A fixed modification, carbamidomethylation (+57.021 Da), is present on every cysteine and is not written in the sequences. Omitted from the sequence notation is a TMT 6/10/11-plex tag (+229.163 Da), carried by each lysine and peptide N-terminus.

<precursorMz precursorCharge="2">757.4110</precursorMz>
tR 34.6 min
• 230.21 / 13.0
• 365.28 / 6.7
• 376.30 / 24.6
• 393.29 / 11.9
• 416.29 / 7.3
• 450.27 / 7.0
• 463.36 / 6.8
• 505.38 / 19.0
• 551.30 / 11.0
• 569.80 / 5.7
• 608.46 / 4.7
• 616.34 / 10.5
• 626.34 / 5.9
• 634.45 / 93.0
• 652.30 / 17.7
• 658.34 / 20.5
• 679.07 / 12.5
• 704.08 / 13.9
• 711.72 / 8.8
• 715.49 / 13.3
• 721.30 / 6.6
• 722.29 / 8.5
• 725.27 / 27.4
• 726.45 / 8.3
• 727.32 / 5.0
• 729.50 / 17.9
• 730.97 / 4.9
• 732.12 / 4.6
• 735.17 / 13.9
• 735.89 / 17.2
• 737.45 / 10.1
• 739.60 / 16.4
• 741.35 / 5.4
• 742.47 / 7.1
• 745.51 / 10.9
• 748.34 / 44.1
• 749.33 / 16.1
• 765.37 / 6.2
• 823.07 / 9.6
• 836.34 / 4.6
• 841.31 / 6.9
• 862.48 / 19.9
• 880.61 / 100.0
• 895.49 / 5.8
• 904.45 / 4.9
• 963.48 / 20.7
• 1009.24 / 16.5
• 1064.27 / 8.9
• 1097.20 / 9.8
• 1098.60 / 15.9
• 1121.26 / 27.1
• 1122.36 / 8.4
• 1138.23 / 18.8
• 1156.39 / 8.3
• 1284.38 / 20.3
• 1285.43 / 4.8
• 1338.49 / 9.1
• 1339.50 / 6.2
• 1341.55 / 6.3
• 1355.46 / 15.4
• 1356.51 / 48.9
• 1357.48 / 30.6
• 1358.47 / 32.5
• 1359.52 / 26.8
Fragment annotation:
* 365.28 = a1
* 376.30 = y1
* 393.29 = b1
* 450.27 = b2
* 505.38 = y2
* 551.30 = b3
* 616.34 = y3-H2O
* 634.45 = y3
* 652.30 = b4
* 737.45 = a5
* 748.34 = precursor-H2O²⁺
* 765.37 = b5
* 862.48 = y5
* 880.61 = b6
* 963.48 = y6
* 1009.24 = b7
Candidate peptides:
1. YGTTLDEEK 0.99
Modified residues: only the fixed ones
Elemental formula: C61[13C]8H110N12[15N]2O23
Theoretical neutral mass: 1512.8077 Da
Error: -0.2 ppm
Explained intensity: 41%
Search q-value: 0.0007
Observed mass: 1512.807 Da
Order taken from the database: none

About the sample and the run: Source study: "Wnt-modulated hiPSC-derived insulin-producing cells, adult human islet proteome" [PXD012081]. The specimen is from Homo sapiens. Recorded for this sample: run type: fraction series; material: hiPSC-derived pancreatic endocrine cells and adult pancreatic islets (mixed in TMT pool); extract: basic pH reversed-phase peptide fraction. Proteins were subjected to digestion with trypsin. Measured on Orbitrap Fusion (CID). Low-resolution MS/MS; allow 0.5 m/z on fragment masses.